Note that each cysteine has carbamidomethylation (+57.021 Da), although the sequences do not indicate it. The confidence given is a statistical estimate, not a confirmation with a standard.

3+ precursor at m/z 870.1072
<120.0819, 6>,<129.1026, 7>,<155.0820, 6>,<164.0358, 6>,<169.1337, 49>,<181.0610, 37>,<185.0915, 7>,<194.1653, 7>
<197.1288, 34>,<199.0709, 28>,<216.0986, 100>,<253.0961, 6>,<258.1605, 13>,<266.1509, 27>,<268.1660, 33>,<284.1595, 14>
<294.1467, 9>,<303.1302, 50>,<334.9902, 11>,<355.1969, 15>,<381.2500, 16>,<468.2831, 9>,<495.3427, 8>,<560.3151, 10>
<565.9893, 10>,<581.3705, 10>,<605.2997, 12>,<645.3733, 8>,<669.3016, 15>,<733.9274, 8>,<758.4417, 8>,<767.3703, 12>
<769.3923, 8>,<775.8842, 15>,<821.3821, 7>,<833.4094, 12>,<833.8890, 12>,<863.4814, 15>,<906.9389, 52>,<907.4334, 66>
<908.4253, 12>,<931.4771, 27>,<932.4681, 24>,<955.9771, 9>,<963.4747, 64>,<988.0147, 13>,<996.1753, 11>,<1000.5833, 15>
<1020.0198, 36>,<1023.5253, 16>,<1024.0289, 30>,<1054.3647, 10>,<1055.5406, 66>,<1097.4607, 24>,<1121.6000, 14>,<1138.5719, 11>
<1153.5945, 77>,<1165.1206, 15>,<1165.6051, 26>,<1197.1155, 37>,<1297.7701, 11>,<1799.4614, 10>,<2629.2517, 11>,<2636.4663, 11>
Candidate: SQSPVALLFDALLRPDTDFGGNM[+15.9949]K
Conf.: high, 90%
Other candidates: none found
Monoisotopic mass: 2607.3003 Da
Intensity explained: 70%
Protein match: Oxidative stress-induced growth inhibitor 1 (OSGIN1, Q9UJX0)
Order taken from the database: S1-Q2, P4-V5, A11-R14, P15-D18, F19-N22, M23-K24
Identified fragments:
* 120.0819 = imm(F)
* 129.1026 = y(1)-H2O+
* 169.1337 = PV-CO internal
* 185.0915 = SP internal
* 197.1288 = PV internal
* 199.0709 = b(2)-NH3+
* 216.0986 = b(2)+
* 266.1509 = SPV-H2O internal
* 268.1660 = PVA internal
* 284.1595 = SPV internal
* 294.1467 = y(2)+
* 303.1302 = b(3)+
* 355.1969 = SPVA internal
* 381.2500 = PVAL internal
* 669.3016 = y(6)+
* 767.3703 = y(14)-NH3++
* 775.8842 = y(14)++
* 821.3821 = y(8)-CH4SO+
* 833.4094 = y(15)++
* 906.9389 = y(16)++
* 907.4334 = y(16)++ isotope
* 931.4771 = y(17)-CH4SO++
* 963.4747 = y(17)++
* 988.0147 = y(18)-CH4SO++
* 1020.0198 = y(18)++
* 1055.5406 = y(19)++
* 1097.4607 = y(10)+
* 1121.6000 = y(21)-CH4SO++
* 1153.5945 = y(21)++
* 1165.1206 = y(22)-CH4SO++
* 1197.1155 = y(22)++

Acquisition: Sampled organism(s): Homo sapiens. Digestion protease: trypsin. The spectra were recorded with HCD fragmentation.